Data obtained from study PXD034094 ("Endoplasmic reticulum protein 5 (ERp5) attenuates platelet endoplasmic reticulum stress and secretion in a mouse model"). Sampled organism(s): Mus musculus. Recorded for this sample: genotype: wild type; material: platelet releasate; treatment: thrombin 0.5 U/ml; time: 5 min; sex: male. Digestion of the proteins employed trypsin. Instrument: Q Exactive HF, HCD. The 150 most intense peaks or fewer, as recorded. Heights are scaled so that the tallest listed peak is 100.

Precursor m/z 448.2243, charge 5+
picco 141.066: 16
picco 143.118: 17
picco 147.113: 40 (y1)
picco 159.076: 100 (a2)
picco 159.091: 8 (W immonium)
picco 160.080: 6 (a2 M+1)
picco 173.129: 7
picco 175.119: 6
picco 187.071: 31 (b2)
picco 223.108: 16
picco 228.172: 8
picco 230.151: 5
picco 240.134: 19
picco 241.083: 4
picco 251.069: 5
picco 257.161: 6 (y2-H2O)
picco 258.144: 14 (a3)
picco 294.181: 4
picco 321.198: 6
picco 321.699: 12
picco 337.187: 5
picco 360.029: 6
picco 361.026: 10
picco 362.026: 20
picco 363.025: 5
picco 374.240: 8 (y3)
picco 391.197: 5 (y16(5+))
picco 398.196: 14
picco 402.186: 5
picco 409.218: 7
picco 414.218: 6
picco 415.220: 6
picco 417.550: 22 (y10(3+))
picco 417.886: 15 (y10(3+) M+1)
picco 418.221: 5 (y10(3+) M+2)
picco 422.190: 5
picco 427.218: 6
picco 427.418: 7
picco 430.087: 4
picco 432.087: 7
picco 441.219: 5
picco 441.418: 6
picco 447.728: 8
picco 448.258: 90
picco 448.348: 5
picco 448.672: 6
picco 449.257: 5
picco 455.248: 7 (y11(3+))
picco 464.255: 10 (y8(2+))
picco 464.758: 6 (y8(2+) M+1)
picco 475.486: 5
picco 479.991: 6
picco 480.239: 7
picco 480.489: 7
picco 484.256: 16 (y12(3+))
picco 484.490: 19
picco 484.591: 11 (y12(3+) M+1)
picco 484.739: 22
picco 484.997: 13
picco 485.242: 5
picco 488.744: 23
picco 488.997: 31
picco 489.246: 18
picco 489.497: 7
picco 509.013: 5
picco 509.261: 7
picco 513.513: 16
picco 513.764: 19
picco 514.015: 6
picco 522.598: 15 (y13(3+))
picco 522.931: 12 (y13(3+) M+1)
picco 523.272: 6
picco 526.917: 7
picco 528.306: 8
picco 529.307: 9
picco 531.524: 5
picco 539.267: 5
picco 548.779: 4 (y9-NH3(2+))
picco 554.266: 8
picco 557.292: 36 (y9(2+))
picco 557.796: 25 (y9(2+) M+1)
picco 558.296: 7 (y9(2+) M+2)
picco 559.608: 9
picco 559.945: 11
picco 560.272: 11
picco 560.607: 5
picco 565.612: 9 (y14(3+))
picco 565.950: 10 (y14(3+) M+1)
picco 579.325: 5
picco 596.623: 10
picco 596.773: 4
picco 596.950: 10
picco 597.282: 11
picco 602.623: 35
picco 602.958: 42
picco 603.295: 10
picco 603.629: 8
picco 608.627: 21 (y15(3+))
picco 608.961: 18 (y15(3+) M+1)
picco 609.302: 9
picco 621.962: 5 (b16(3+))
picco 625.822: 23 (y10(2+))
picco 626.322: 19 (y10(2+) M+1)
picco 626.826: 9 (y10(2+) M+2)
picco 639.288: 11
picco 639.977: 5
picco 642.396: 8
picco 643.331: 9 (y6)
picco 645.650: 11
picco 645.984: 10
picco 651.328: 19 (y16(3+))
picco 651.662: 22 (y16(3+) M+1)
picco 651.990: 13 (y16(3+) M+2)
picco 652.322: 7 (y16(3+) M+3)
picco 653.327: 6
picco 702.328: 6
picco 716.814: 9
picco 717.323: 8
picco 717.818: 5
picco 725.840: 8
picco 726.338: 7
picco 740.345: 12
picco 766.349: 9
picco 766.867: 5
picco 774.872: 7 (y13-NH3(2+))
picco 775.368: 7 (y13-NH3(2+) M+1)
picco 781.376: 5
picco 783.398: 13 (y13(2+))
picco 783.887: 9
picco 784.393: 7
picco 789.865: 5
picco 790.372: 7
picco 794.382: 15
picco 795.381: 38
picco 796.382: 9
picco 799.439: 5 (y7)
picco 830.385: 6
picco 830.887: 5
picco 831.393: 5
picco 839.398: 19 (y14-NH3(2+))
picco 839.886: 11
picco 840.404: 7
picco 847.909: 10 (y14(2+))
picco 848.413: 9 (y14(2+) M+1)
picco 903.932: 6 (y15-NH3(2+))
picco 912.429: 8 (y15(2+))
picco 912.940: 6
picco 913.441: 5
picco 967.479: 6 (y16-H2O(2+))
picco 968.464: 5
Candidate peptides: {"DAVKEEDSLHWQRPGDVQK": 0.99}
PTMs: none
Calculated mass: 2236.0873 Da
Mass error: -1.0 ppm
Cleavages seen: 14 of 18
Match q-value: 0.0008
From protein: Pregnancy zone protein (Pzp, Q61838)
Residues: 1185-1203
Organism: Mus musculus